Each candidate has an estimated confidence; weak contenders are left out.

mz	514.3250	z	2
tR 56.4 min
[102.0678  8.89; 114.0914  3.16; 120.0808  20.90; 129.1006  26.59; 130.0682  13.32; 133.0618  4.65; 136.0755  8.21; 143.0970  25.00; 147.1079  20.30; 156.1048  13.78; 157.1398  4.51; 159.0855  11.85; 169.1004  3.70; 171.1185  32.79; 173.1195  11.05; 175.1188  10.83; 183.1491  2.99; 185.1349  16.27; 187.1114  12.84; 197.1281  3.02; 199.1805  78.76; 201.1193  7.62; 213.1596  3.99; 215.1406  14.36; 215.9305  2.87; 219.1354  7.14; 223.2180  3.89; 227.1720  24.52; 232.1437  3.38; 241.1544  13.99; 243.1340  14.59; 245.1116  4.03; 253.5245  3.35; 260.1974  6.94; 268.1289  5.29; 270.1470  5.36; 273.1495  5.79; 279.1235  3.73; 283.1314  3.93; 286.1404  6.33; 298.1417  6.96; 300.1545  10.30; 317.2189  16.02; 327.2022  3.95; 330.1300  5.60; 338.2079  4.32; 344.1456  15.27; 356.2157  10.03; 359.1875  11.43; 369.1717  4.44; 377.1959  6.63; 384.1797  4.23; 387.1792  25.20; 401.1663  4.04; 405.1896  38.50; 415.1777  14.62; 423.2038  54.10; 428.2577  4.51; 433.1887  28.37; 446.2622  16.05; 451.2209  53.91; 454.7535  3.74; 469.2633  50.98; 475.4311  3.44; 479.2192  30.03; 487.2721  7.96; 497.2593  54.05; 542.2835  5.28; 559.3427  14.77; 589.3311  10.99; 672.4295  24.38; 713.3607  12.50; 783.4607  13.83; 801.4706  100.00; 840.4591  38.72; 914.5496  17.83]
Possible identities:
1. LIELLEGLK	99%
Calculated monoisotopic mass: 1026.6325 Da; Precursor mass error: +2.9 ppm; Explained intensity: 31%; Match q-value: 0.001; Order not shown by the fragments: L8-K9
Ions assigned: 801.47 (y7) | 199.18 (a2) | 129.10 (y1-H2O) | 227.17 (b2) | 672.43 (y6) | 914.55 (y8) | 446.26 (y4) | 317.22 (y3) | 559.34 (y5) | 783.46 (y7-H2O) | 300.15 (int LEG) | 356.22 (b3) | 260.20 (y2) | 428.26 (y4-H2O) | 338.21 (b3-H2O)

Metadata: The protease used was trypsin.